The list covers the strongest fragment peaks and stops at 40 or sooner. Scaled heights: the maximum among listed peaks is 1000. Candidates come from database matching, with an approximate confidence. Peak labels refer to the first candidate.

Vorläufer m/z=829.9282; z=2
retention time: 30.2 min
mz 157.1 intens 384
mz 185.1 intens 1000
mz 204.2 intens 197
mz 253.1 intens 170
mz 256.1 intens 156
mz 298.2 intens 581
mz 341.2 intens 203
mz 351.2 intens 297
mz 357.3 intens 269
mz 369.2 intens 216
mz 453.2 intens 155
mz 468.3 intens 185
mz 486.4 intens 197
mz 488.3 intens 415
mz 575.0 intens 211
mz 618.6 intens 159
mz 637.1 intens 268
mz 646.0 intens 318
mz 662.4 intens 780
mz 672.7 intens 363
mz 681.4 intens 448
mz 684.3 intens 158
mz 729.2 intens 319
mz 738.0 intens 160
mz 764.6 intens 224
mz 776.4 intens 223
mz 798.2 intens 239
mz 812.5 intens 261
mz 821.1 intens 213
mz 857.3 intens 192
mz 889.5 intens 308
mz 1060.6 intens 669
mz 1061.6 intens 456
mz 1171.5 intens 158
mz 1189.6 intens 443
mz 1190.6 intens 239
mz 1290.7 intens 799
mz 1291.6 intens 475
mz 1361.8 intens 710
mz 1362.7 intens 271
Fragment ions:
185.1: b2
1290.7: y12
662.4: y6
1361.8: y13
1060.6: y10
298.2: b3
1291.6: y12 isotope
1061.6: y10 isotope
681.4: y13^2
1189.6: y11
488.3: y4
157.1: a2
646.0: y12^2
889.5: y8
351.2: y3
1362.7: y13 isotope
1190.6: y11 isotope
764.6: y15-H2O^2
369.2: b4
821.1: parent-H2O^2
341.2: a4
204.2: y2
738.0: y14^2
1171.5: b12 or y11-H2O
Putative peptide: IAIATEGNNISSHFGK
Match confidence: very strong, 99%
Modified residues: none
Chemical formula: C72H115N21O24
Monoisotopic mass: 1657.8424 Da
Precursor mass error: -0.3 ppm
Backbone bonds with an ion: 10 of 15
Taxon: Ruminiclostridium cellulolyticum
Order not fixed by the main ion series: I1-A2, G7-N8, N9-I10, G15-K16

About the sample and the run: Sample conditions: organism: Ruminiclostridium cellulolyticum + Desulfovibrio vulgaris + Methanospirillum hungatei + Methanosaeta concilii; strain: H10 + Hildenborough + JF-1 + GP6; material: cells (quad-culture cell pellet); medium: modified VM medium with 10 g/L cellulose. Proteolytic enzyme: trypsin. MS instrument: LTQ Orbitrap Elite | fragmentation: HCD. Fragment masses are of low resolution, good to about 0.5 m/z.